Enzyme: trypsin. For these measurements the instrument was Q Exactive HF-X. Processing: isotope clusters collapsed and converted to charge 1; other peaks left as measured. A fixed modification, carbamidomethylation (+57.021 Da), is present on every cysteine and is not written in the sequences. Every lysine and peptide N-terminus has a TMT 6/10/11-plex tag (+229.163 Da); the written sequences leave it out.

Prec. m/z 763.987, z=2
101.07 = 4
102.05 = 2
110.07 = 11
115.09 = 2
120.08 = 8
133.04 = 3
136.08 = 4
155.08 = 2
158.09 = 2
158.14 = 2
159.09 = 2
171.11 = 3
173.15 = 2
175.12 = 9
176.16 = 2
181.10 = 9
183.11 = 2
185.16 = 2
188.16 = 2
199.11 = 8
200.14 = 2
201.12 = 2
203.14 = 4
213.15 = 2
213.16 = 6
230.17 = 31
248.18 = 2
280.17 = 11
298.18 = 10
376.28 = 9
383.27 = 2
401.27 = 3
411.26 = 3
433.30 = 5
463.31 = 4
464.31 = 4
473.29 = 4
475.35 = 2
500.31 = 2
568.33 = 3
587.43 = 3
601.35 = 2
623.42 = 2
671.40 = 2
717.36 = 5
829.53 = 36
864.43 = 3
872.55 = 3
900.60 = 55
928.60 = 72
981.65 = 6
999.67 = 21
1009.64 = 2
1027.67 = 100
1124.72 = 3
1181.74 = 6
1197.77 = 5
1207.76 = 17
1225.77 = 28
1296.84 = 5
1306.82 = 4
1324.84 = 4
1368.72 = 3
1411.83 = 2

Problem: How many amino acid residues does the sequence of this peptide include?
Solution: Peptide length = 10 residues.

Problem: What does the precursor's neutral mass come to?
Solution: Result 1525.959 Da; calc: (m/z − 1.00728) × 2.

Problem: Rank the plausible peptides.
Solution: KQNVVPTVLA
Match probability: 0.99

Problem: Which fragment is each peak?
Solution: b5 1027.67, b4 928.60, a4 900.60, b3 829.53, tag ion 230.17, b7 1225.77, a5 999.67, b7-H2O 1207.76, internal-VPT-H2O 280.17, internal-VPT 298.18, internal-PT-H2O 181.10, internal-PT 199.11, internal-VL 213.16, a8 1296.84, a7 1197.77, imm. Q 101.07, b8-H2O 1306.82, b8 1324.84, y2 203.14, internal-PT-CO 171.11, b6 1124.72, b1 587.43, internal-PTVL 411.26, internal-TV-H2O 183.11, y5 500.31, internal-TV 201.12, internal-VL-CO 185.16

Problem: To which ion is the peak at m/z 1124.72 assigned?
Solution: m/z: 1124.72 | Ion: b6 | Description: the first 6 residues (KQNVVP), charge 1+

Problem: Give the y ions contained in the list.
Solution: y2 and y5.